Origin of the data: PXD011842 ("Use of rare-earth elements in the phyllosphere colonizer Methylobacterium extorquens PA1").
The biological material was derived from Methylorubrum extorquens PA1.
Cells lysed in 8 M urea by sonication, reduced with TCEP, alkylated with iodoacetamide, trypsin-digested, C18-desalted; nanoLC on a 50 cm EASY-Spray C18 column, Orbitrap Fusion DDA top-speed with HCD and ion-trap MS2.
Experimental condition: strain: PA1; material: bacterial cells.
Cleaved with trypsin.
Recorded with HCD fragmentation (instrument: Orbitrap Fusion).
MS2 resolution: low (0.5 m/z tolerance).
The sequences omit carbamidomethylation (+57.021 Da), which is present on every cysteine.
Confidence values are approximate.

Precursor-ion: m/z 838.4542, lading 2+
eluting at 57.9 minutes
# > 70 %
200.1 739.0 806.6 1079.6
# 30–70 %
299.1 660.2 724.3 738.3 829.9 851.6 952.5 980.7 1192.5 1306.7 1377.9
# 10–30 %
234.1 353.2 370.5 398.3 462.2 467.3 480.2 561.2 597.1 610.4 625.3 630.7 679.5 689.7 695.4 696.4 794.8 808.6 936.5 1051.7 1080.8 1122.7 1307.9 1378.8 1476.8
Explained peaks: 480.2 = y4; 695.4 = y6; 851.6 = y8; 980.7 = y9; 1079.6 = y10; 1192.5 = y11; 597.1 = y11^2; 1306.7 = y12; 1377.9 = y13; 689.7 = y13^2; 1476.8 = y14; 739.0 = y14^2; 200.1 = b2; 299.1 = b3; 462.2 = y4-H2O; 353.2 = b4-NH3; 467.3 = b5-NH3; 679.5 = b7-NH3; 829.9 = precursor-H2O^2; 1080.8 = y10 M+1; 1378.8 = y13 M+1
Peptide: AQVANLVEGVSKGFEK
Estimated confidence: 0.99
Monoisotopic mass: 1674.8941 Da
Mass error: -0.1 ppm
Intensity explained: 62%
Cleavages seen: 9 of 15
From protein: Large ribosomal subunit protein uL6 (rplF, A9W4S5)
Organism: Methylorubrum extorquens
Residues whose order the peaks leave open: A1-Q2, G9-V10, S11-K12, G13-K16